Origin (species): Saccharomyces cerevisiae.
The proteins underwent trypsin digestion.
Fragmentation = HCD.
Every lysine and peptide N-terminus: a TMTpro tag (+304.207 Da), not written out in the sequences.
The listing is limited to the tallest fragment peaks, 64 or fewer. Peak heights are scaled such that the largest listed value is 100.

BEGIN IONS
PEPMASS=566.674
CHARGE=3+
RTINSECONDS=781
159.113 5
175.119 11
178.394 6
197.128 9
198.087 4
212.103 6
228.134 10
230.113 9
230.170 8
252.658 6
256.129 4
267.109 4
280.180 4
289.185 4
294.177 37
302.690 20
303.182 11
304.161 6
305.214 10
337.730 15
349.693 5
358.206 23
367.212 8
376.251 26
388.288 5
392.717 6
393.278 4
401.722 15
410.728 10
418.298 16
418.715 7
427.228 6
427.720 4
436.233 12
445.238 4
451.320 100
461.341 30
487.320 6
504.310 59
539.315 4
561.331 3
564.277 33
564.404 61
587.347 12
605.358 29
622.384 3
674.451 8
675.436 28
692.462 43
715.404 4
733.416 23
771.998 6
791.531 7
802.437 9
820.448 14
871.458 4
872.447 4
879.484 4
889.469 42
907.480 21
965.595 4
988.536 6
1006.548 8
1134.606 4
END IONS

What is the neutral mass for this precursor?
1697.000 Da, found by subtracting 1.00728 from the m/z and multiplying the difference by 3.

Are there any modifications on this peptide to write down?
No modifications to list.

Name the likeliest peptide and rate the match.
AQTQSSVQLK
Reliability: 0.99

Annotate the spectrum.
  212.103 int QT-H2O
  228.134 int VQ
  230.113 int QT
  305.214 whole tag
  376.251 b1
  451.320 y1
  504.310 b2
  564.404 y2
  587.347 b3-H2O
  605.358 b3
  674.451 y3-H2O
  675.436 y3-NH3
  692.462 y3
  715.404 b4-H2O
  733.416 b4
  791.531 y4
  802.437 b5-H2O
  820.448 b5
  879.484 a6
  889.469 b6-H2O
  907.480 b6
  965.595 y6
  988.536 b7-H2O
  1006.548 b7
  1134.606 b8

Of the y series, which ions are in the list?
y1, y2, y3, y4 and y6.

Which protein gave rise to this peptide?
Regulatory protein MIG1 (MIG1, P27705), residues 298 to 307.